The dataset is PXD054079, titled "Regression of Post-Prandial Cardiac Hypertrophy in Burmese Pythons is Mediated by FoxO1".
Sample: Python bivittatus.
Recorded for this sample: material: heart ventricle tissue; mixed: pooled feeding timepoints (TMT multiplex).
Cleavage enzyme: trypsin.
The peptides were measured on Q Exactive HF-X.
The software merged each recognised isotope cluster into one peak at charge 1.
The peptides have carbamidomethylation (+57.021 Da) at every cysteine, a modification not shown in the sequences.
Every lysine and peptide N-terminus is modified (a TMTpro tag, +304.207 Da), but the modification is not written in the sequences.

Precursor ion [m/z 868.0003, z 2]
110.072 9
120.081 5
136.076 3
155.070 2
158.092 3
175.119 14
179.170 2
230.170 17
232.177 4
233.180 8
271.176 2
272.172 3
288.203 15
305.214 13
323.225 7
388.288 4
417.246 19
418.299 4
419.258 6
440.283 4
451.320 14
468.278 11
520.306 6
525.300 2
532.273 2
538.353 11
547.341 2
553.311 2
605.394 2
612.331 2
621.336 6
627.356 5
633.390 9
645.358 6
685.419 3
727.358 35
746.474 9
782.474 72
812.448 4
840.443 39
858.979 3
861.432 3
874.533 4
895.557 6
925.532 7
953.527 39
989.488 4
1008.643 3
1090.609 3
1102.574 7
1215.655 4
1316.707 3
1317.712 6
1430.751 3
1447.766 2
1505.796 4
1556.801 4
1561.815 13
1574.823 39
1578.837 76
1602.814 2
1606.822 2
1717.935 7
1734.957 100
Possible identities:
#1 YGSDLIPFSK | 99%
Modifications: only the fixed ones | Mass error: +0.7 ppm | Bond coverage: 9 of 9 | Protein: X-ray repair cross-complementing protein 5 (XRCC5, A0A9F2Q2L1) | Location: 313-322 | Species: Python bivittatus | Neutral mass: 1733.986 Da | Residues the ladder does not order: none
Peak assignments:
110.072 9 ?
120.081 5 F immonium
136.076 3 Y immonium
155.070 2 ?
158.092 3 ?
175.119 14 ?
179.170 2 ?
230.170 17 ?
232.177 4 ?
233.180 8 ?
271.176 2 ?
272.172 3 ?
288.203 15 ?
305.214 13 tag ion
323.225 7 ?
388.288 4 ?
417.246 19 ?
418.299 4 ?
419.258 6 ?
440.283 4 a1
451.320 14 y1
468.278 11 b1
520.306 6 ?
525.300 2 b2
532.273 2 ?
538.353 11 y2
547.341 2 ?
553.311 2 ?
605.394 2 ?
612.331 2 b3
621.336 6 ?
627.356 5 ?
633.390 9 ?
645.358 6 ?
685.419 3 y3
727.358 35 b4
746.474 9 ?
782.474 72 y4
812.448 4 a5
840.443 39 b5
858.979 3 ?
861.432 3 ?
874.533 4 ?
895.557 6 y5
925.532 7 a6
953.527 39 b6
989.488 4 ?
1008.643 3 y6
1090.609 3 ?
1102.574 7 ?
1215.655 4 ?
1316.707 3 ?
1317.712 6 ?
1430.751 3 ?
1447.766 2 ?
1505.796 4 ?
1556.801 4 ?
1561.815 13 ?
1574.823 39 ?
1578.837 76 ?
1602.814 2 ?
1606.822 2 ?
1717.935 7 ?
1734.957 100 ?